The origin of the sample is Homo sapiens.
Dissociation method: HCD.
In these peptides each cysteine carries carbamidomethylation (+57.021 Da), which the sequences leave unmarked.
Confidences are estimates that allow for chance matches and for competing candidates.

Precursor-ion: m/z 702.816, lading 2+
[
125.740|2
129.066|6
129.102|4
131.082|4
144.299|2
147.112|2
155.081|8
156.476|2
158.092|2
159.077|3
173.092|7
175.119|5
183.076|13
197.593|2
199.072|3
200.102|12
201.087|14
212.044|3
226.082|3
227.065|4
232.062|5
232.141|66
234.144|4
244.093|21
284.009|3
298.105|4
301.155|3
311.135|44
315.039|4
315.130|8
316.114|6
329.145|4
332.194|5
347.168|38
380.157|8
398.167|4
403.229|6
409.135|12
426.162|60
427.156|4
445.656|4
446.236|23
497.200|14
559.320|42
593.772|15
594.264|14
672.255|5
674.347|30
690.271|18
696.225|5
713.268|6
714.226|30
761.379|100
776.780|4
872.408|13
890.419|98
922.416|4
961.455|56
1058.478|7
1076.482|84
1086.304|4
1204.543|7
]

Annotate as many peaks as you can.
761.38 (y_7), 890.42 (y_8), 1076.48 (y_10), 232.14 (y_2), 426.16 (b_4-H2O), 961.46 (y_9), 311.14 (b_3-H2O), 559.32 (y_5), 347.17 (y_3), 674.35 (y_6), 446.24 (y_4), 244.09 (int(QD)), 593.77 (y_11-H2O++), 201.09 (b_2), 497.20 (b_5-H2O), 594.26 (y_11-NH3++), 872.41 (y_8-H2O), 183.08 (b_2-H2O), 200.10 (int(AQ)), 315.13 (int(AQD)), 1204.54 (y_11), 173.09 (a_2), 316.11 (int(DAE)), 713.27 (b_7-H2O), 175.12 (y_1), 329.15 (b_3), 298.11 (int(DAE-H2O)), 158.09 (y_1-NH3)

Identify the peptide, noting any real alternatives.
EAQDAESDLVDGR
Chance of being right: 99%

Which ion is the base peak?
At m/z 761.379: y_7, corresponding to the last 7 residues (SDLVDGR), charge 1+.

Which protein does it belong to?
Phosphoribosyl pyrophosphate synthase-associated protein 2 (PRPSAP2, O60256), residues 213 to 225.

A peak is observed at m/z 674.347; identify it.
Peak at m/z 674.347, assigned y_6: the last 6 residues (DLVDGR), charge 1+.